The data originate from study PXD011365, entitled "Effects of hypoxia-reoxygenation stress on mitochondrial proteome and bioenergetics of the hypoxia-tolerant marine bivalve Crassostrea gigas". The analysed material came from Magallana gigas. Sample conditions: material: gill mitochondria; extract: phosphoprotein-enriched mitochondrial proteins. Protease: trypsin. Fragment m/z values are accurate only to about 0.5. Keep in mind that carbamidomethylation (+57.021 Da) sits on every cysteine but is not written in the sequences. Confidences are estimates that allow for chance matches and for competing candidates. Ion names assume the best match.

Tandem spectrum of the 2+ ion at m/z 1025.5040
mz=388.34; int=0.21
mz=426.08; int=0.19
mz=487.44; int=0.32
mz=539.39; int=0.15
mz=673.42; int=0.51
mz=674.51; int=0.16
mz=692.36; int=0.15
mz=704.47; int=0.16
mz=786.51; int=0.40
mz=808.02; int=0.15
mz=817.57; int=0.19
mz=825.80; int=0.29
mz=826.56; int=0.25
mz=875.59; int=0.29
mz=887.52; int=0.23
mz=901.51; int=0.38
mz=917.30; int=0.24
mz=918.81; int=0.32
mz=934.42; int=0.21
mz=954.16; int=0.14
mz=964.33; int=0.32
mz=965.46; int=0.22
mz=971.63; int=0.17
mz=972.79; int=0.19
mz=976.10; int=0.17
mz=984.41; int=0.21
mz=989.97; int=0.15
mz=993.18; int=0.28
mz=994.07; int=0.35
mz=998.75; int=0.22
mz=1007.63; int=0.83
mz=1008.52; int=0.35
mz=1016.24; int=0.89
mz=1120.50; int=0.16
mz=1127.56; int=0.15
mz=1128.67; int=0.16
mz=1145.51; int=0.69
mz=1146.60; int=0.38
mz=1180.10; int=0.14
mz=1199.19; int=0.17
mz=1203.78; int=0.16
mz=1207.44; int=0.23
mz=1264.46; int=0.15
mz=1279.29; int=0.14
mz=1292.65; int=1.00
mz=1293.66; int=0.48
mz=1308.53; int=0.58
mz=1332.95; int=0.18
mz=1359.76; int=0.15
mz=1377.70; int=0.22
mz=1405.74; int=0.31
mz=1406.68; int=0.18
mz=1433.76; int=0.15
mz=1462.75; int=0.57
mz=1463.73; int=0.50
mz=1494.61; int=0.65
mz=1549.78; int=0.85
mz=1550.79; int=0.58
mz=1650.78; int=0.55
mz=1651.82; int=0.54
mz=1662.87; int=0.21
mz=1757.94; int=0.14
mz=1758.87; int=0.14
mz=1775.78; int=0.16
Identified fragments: 388.34 is y(4) | 487.44 is y(5) | 673.42 is y(7) | 786.51 is y(8) | 901.51 is y(9) | 1145.51 is y(11) | 1292.65 is y(12) | 1405.74 is y(13) | 1462.75 is y(14) | 1549.78 is y(15) | 1650.78 is y(16) | 875.59 is y(17)^2 | 976.10 is y(19)^2 | 1264.46 is b(12) | 1377.70 is b(13) | 1662.87 is b(16) | 1775.78 is b(17) | 1127.56 is y(11)-H2O | 1128.67 is y(11)-NH3 | 887.52 is b(9)-H2O | 1757.94 is b(17)-H2O | 1016.24 is precursor-H2O^2 | 674.51 is y(7) iso1 | 1146.60 is y(11) iso1 | 1293.66 is y(12) iso1 | 1406.68 is y(13) iso1 | 1463.73 is y(14) iso1 | 1550.79 is y(15) iso1 | 1651.82 is y(16) iso1
Leading candidate: VNSVTSGLM[+15.9949]EDDLGEVLGAK
Reliability: very high
Alternatives: none in contention
Modifications: oxidation on M9
Molecular formula: C85H144N22O34S
Calculated monoisotopic mass: 2048.9936 Da
Precursor error: -0.1 ppm
Share of listed intensity explained: 57%
Cleavages seen: 14 of 19